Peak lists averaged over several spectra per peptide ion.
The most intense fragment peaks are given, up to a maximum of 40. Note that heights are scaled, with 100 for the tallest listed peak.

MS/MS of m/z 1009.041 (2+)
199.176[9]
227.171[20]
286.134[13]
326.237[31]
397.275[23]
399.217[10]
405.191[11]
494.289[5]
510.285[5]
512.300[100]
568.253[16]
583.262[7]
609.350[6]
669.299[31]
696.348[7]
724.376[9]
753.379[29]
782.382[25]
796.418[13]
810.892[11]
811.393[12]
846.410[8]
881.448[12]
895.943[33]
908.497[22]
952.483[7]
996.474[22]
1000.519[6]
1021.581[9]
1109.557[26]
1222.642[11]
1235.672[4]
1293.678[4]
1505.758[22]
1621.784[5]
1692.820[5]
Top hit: LIVADPDAILDVLTYEEK
Reliability: 99%
Other candidates: -
Chemical formula: C92H149N19O31
Theoretical neutral mass: 2016.0667 Da
Matched intensity: 94%
Bonds covered: 15 of 17
Assigned peaks: 199.176 a2; 227.171 b2; 286.134 VAD internal; 326.237 b3; 397.275 b4; 399.217 IVAD internal; 405.191 y3; 494.289 b5-H2O; 510.285 PDAIL internal; 512.300 b5; 568.253 y4; 609.350 b6; 669.299 y5; 724.376 b7; 753.379 y13^2+; 782.382 y6; 810.892 y14^2+; 811.393 y14^2+ M+1; 846.410 y15^2+; 881.448 y7; 895.943 y16^2+; 908.497 b9; 952.483 y17^2+; 996.474 y8; 1000.519 p-NH3^2+; 1021.581 b10; 1109.557 y9; 1222.642 y10; 1235.672 b12; 1293.678 y11; 1505.758 y13

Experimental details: The sample is from Zea mays. These are CID spectra.